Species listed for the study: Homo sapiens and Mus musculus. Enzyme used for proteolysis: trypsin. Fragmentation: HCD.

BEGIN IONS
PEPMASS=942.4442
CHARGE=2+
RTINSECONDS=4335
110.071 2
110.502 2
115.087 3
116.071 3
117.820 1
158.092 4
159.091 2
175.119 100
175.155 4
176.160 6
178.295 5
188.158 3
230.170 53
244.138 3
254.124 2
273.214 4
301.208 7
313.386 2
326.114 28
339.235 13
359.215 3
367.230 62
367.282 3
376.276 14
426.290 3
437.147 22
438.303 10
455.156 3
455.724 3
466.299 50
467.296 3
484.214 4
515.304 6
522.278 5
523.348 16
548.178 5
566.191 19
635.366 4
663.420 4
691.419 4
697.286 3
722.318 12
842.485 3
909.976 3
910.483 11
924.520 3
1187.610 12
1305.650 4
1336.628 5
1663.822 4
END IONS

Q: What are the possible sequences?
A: [TMT6plex]-HVPGASFFDIEEC[Trioxidation]R
Est. probability: 0.90

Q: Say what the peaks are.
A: 175.119 (y1); 367.230 (b1); 230.170 (intact tag); 466.299 (b2); 326.114 (y2); 437.147 (y3-H2O); 566.191 (y4-H2O); 339.235 (a1); 1187.610 (b9); 438.303 (a2); 158.092 (y1-NH3); 663.420 (a5); 691.419 (b5); 455.156 (y3); 697.286 (y5); 110.071 (imm(H))

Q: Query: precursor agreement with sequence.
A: Calculation gives m/z 942.4434, hence an error of +0.8 ppm.